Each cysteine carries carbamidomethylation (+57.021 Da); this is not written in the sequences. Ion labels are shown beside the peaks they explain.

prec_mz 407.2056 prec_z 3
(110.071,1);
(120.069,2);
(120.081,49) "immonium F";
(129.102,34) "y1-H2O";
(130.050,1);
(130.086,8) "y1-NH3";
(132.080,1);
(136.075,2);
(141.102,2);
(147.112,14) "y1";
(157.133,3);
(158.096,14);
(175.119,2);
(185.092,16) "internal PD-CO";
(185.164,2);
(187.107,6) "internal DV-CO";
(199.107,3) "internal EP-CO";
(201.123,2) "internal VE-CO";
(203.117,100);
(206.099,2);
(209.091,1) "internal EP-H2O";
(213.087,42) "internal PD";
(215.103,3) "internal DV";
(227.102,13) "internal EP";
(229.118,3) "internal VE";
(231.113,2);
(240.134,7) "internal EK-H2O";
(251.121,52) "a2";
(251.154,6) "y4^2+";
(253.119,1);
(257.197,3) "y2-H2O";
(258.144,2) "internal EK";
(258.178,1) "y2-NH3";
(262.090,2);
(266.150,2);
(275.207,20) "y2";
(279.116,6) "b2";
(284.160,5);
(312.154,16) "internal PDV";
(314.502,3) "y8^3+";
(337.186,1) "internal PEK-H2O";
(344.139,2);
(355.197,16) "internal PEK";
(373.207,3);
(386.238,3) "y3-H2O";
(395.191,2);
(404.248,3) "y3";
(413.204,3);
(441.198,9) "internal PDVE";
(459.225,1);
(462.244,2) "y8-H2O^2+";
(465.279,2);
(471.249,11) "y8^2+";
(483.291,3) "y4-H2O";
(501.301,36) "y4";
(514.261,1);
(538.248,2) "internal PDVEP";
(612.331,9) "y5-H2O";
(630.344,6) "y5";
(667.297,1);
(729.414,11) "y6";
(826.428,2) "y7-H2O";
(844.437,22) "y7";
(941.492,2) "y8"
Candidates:
#1 FMPDVEPEKK, 0.99
PTMs: none | Formula: C55H86N12O17S | Theoretical neutral mass: 1218.5955 Da | Matched intensity: 74% | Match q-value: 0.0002

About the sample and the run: Sample conditions: organism: human gut metagenome; material: feces (ex vivo cultured gut microbiota). The enzyme used for digestion was trypsin. These are HCD spectra acquired on Orbitrap Exploris 480.